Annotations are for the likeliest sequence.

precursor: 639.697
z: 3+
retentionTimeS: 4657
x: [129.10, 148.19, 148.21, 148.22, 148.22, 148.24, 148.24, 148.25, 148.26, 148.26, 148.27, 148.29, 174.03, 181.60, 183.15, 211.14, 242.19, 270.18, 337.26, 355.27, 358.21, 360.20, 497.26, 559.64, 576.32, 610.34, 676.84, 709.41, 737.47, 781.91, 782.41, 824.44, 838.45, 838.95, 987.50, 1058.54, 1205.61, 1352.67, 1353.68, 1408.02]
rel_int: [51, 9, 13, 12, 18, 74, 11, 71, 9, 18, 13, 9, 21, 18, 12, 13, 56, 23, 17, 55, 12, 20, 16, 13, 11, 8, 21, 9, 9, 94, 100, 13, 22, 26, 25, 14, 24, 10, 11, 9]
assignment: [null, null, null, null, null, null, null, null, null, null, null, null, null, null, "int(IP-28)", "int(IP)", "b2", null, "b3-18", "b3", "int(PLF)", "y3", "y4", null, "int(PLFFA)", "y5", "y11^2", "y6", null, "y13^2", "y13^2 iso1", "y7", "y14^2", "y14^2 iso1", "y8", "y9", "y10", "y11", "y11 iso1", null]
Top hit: LKIPLFFAYDVLHGQR (confidence 0.99)
Monoisotopic mass: 1916.0672 Da; Bonds covered: 11 of 15; Neutral mass: 1916.069 Da

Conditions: Enzyme: trypsin. The data come from Orbitrap Eclipse.